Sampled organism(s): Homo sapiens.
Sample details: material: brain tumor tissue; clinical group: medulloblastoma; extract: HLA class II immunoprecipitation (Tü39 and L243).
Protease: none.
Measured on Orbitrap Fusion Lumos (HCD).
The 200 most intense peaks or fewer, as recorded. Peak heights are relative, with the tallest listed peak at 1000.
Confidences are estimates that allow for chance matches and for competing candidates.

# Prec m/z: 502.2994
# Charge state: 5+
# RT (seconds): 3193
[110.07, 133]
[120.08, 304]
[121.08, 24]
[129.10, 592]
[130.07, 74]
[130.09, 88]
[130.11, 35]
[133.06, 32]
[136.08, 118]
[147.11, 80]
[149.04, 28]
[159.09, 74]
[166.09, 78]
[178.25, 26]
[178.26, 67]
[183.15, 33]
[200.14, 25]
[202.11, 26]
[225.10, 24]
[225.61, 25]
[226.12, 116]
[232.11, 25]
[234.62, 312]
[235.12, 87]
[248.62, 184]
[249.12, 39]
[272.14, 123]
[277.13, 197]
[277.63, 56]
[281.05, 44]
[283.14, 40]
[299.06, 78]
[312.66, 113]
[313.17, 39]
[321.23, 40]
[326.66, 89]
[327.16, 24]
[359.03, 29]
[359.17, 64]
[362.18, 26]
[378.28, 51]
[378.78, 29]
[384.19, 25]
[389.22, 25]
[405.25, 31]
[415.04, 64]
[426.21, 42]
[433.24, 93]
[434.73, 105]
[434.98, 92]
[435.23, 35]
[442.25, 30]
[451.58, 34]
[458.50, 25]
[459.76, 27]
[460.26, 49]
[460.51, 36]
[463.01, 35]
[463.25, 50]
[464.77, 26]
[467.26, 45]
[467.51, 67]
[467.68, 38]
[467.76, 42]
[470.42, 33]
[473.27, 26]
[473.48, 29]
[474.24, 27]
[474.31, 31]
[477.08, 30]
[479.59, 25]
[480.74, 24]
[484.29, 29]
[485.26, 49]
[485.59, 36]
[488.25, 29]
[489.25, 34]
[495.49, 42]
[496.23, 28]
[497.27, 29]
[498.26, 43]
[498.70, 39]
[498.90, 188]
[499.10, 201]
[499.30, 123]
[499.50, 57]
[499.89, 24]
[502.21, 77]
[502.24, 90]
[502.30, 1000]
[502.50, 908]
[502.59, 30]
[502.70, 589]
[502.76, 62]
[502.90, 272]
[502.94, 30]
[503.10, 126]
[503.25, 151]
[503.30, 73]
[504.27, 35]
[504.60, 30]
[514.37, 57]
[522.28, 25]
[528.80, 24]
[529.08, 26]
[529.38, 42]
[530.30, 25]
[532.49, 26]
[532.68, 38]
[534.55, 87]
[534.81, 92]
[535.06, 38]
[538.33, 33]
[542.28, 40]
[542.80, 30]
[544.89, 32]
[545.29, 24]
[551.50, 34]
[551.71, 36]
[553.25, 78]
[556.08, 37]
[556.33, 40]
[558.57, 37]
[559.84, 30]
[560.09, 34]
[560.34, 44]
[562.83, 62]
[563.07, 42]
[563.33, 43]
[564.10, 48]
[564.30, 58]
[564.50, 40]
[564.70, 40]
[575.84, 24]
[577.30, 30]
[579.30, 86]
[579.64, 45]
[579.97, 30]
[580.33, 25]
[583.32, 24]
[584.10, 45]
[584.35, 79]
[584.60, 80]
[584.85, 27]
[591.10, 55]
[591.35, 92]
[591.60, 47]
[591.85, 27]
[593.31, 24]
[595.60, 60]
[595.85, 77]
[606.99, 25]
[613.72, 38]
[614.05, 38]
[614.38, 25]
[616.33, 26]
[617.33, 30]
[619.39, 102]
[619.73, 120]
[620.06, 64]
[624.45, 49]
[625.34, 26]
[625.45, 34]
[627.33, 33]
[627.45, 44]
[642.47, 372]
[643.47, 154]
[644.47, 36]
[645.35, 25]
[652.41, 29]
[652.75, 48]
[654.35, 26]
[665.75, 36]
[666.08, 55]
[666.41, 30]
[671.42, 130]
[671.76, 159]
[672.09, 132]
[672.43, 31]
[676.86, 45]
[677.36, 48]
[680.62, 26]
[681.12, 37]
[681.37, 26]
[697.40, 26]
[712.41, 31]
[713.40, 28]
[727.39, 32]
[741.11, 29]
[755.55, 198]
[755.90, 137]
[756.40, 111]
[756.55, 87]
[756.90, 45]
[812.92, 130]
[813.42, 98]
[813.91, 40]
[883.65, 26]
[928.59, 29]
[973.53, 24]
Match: RDSHGVAQVRFVTGNKILRILK 0.99
Theoretical neutral mass: 2506.4608 Da | Precursor mass error: -0.1 ppm | Share of listed intensity explained: 57% | Bond coverage: 17 of 21 | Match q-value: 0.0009 | From protein: Small ribosomal subunit protein uS15 (RPS13, P62277) | Position in protein: 55-76 | Protein's organism: Homo sapiens | Residues whose order the peaks leave open: R1-D2, V9-F11
Peak assignments: {"147.11": "y1", "529.38": "y4", "642.47": "y5", "755.55": "y6", "378.28": "y6(2+)", "883.65": "y7", "928.59": "y16(2+)", "619.39": "y16(3+)", "652.41": "y17(3+)", "671.42": "y18(3+)", "272.14": "b2", "359.17": "b3", "496.23": "b4", "248.62": "b4(2+)", "553.25": "b5", "277.13": "b5(2+)", "326.66": "b6(2+)", "362.18": "b7(2+)", "426.21": "b8(2+)", "627.33": "b11(2+)", "676.86": "b12(2+)", "451.58": "b12(3+)", "727.39": "b13(2+)", "485.26": "b13(3+)", "755.90": "b14(2+)", "504.27": "b14(3+)", "812.92": "b15(2+)", "542.28": "b15(3+)", "712.41": "b19(3+)", "129.10": "y1-18", "130.09": "y1-17", "625.45": "y5-17", "545.29": "b10-17(2+)", "498.70": "parent-18(5+)", "498.90": "parent-17(5+)", "502.30": "parent(5+)", "110.07": "H immonium", "120.08": "F immonium", "121.08": "F immonium iso1", "130.11": "y1-18 iso1", "249.12": "b4(2+) iso1", "277.63": "b5(2+) iso1", "327.16": "b6(2+) iso1", "378.78": "y6(2+) iso1", "485.59": "b13(3+) iso1", "499.10": "parent-17(5+) iso1", "499.30": "parent-17(5+) iso2", "499.50": "parent-17(5+) iso3", "502.50": "parent(5+) iso1", "502.70": "parent(5+) iso2", "502.90": "parent(5+) iso3", "504.60": "b14(3+) iso1", "619.73": "y16(3+) iso1", "620.06": "y16(3+) iso2", "643.47": "y5 iso1", "644.47": "y5 iso2", "652.75": "y17(3+) iso1", "671.76": "y18(3+) iso1", "672.09": "y18(3+) iso2", "672.43": "y18(3+) iso3", "677.36": "b12(2+) iso1", "756.40": "b14(2+) iso1", "756.55": "y6 iso1", "756.90": "b14(2+) iso2", "813.42": "b15(2+) iso1"}